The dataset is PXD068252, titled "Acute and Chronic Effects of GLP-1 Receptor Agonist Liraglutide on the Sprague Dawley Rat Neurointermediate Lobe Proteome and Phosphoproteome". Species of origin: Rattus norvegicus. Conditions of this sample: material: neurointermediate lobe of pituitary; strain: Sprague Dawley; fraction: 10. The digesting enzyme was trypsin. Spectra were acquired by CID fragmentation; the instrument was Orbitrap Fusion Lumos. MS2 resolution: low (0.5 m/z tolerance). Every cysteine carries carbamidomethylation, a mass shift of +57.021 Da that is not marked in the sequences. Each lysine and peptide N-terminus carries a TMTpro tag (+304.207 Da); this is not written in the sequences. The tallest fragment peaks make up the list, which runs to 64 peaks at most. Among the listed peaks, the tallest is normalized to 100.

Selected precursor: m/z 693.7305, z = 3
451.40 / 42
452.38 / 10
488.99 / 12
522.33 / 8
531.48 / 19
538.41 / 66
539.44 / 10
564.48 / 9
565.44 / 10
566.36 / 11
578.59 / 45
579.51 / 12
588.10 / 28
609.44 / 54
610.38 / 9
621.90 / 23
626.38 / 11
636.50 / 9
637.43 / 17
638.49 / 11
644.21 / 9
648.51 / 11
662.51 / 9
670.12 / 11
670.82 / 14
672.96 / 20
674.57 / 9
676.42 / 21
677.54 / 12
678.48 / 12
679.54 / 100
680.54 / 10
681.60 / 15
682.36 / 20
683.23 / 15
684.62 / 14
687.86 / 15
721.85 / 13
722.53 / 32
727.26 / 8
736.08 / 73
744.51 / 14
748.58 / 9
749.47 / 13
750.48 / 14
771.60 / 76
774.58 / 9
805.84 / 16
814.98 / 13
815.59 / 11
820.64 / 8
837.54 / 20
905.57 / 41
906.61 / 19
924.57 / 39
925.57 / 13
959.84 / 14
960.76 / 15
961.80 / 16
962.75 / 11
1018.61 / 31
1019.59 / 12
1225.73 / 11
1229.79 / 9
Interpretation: NIFPEIHSDLASK
Confidence in the match: 0.99
Modifications: only the fixed ones | Calculated mass: 2078.1657 Da | Precursor error: +1.9 ppm | Explained intensity: 62% | Bonds covered: 9 of 12 | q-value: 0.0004 | Precursor neutral mass: 2078.170 Da | Residues the ladder does not order: N1-I2, F3-E5
Labelled peaks: {"y1": 451.40, "y1 iso1": 452.38, "y7++": 531.48, "y2": 538.41, "y2 iso1": 539.44, "b7++": 578.59, "y8++": 588.10, "y3": 609.44, "y3 iso1": 610.38, "b8++": 621.90, "b9++ or b3": 679.54, "precursor-H2O+++": 687.86, "y4": 722.53, "b10++": 736.08, "b11++": 771.60, "y11++": 774.58, "b12++": 814.98, "y5": 837.54, "b5": 905.57, "b5 iso1": 906.61, "y6": 924.57, "y6 iso1": 925.57, "b6": 1018.61, "b6 iso1": 1019.59}